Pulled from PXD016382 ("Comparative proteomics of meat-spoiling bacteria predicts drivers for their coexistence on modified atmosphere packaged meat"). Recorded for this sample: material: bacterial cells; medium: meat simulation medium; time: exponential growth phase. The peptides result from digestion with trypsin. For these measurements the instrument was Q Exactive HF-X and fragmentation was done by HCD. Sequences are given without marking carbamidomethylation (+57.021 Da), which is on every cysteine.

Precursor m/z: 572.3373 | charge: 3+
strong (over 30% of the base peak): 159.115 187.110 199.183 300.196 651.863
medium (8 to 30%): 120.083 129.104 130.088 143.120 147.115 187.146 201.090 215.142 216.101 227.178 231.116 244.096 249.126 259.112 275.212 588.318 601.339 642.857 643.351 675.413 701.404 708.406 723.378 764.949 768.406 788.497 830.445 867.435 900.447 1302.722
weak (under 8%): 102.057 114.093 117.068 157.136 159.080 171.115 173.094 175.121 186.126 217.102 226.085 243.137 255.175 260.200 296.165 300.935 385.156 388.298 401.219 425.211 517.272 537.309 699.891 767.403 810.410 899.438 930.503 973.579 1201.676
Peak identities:
* 147.115 = y1 +K
* 275.212 = y2 +K
* 388.298 = y3 +L
* 675.413 = y6 +GTE
* 788.497 = y7 +L
* 973.579 = y9 +GQ
* 1201.676 = y12 +GGN
* 601.339 = y12^2
* 1302.722 = y13 +T
* 651.863 = y13^2
* 708.406 = y14^2 +I
* 764.949 = y15^2 +L
* 187.110 = b2 +SV
* 300.196 = b3 +L
* 129.104 = y1-18
* 130.088 = y1-17
* 642.857 = y13-18^2
* 643.351 = y13-17^2
* 699.891 = y14-17^2
* 159.115 = a2
* 143.120 = int(LG-28)
* 159.080 = int(TG)
* 171.115 = int(LG)
* 187.146 = int(IT-28)
* 199.183 = int(LI-28)
* 215.142 = int(IT)
* 216.101 = int(TGG)
* 227.178 = int(LI)
* 243.137 = int(EL)
* 102.057 = immonium E
Candidate: SVLITGGNGQLGTELKK
Match confidence: very strong
Elemental formula: C74H131N21O25
Calculated monoisotopic mass: 1713.9625 Da
Error: +16.1 ppm
Share of listed intensity explained: 68%
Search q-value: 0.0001
Organism: Carnobacterium divergens
Order not shown by the fragments: S1-V2, G6-N8, G9-Q10, G12-E14